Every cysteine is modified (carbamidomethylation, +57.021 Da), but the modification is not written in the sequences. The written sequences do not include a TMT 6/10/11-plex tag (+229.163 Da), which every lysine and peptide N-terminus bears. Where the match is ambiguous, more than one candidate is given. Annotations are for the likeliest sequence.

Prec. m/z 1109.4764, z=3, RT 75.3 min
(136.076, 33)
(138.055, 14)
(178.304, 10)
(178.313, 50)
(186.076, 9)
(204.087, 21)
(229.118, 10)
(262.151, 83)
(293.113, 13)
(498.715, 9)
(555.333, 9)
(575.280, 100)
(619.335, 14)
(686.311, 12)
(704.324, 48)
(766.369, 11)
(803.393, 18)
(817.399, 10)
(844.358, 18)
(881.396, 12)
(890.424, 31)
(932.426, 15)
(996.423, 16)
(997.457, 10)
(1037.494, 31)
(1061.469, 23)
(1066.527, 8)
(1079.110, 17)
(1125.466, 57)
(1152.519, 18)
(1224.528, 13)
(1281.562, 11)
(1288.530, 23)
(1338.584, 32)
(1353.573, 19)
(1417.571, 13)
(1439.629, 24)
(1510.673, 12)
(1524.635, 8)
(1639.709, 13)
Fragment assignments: y2 at 262.151, y5 at 575.280, y6 at 704.324, y7 at 803.393, y8 at 890.424, y9 at 1037.494, y10 at 1152.519, y11 at 1281.562, y12 at 1338.584, y13 at 1439.629, y14 at 1510.673, y15 at 1639.709, b3 at 619.335, b4 at 766.369, b5 at 881.396, b6 at 996.423, b7 at 1125.466, b8 at 1288.530, b9 at 1417.571, y6-H2O at 686.311, b3-CH4SO at 555.333, b5-CH4SO at 817.399, b6-CH4SO at 932.426, b7-CH4SO at 1061.469, b8-CH4SO at 1224.528, b9-CH4SO at 1353.573, b11-CH4SO at 1524.635, int VE at 229.118, int EY at 293.113, Imm-Y at 136.076
Candidate: M(ox)LEM(ox)DDEYEGNVEATGEDFSVEPTDSR [99%]
Chemical formula: C134[13C]4H209N32[15N]O58S2
Theoretical neutral mass: 3325.3965 Da
Intensity explained: 82%

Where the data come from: Sample origin: Arabidopsis thaliana. Sample conditions: strain: Col-4; material: seedlings; genotype: wild type; medium: half-strength Murashige and Skoog, 1% sucrose, agar; fraction: 5. Peptides were produced with trypsin as the protease. Data were collected with HCD fragmentation on Orbitrap Fusion Lumos.